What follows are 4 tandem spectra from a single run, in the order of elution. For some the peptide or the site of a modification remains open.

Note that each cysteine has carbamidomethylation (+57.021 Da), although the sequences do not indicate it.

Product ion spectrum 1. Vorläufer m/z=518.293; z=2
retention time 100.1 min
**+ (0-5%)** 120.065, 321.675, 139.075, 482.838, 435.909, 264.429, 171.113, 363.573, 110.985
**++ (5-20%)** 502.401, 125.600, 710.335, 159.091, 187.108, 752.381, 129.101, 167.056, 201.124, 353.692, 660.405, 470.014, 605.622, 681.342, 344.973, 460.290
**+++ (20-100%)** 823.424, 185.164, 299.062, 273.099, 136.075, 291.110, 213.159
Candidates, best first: unidentified
Neutral mass: 1034.571 Da

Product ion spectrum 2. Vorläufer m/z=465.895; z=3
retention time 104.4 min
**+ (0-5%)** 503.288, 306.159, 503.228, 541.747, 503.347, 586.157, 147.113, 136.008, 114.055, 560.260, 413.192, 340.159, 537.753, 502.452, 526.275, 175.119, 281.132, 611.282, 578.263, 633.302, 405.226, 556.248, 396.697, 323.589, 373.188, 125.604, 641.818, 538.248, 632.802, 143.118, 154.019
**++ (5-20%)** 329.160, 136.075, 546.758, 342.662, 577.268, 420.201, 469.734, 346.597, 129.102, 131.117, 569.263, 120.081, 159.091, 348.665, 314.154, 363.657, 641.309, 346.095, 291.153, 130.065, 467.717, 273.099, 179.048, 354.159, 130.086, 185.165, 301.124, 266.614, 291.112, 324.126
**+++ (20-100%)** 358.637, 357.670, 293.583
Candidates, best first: no peptide assigned
Neutral mass: 1394.663 Da

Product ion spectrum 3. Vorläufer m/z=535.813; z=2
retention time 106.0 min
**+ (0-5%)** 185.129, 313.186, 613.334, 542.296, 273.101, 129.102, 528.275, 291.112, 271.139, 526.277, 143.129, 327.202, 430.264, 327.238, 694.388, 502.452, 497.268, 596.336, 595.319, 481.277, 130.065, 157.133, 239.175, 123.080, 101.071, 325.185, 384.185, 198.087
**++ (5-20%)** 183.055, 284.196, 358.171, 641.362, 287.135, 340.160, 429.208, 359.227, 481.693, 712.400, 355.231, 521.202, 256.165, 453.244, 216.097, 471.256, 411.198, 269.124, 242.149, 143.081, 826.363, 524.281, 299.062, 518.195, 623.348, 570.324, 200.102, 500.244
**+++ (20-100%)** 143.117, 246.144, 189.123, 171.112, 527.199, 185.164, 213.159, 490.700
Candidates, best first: no confident match
Neutral mass: 1069.611 Da

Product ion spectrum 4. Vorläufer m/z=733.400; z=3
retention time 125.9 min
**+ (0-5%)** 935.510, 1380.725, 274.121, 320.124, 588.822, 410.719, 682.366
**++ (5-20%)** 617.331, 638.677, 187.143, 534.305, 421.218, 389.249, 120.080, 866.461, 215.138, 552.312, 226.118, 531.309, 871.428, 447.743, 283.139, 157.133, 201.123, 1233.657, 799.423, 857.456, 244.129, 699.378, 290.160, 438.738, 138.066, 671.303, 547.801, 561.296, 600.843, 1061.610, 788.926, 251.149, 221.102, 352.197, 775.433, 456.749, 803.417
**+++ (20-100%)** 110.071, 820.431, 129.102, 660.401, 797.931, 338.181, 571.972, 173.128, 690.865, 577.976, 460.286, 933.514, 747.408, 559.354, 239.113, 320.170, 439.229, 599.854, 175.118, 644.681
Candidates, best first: {"GIASVLQELN(-nh3)VTVVTSLCRR": "15%", "GIASVLQ(-nh3)ELNVTVVTSLCRR": "15%"}
Localization is not certain.
Neutral mass: 2197.178 Da
Ion assignments (best match): [(820.431, "y14-H2O++"), (175.118, "y1"), (935.510, "y16++")]

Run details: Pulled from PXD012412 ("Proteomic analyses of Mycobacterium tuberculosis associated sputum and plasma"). The study covers Mycobacterium tuberculosis and Homo sapiens. Protease: trypsin. Tandem mass spectra were obtained on Q Exactive by means of HCD fragmentation.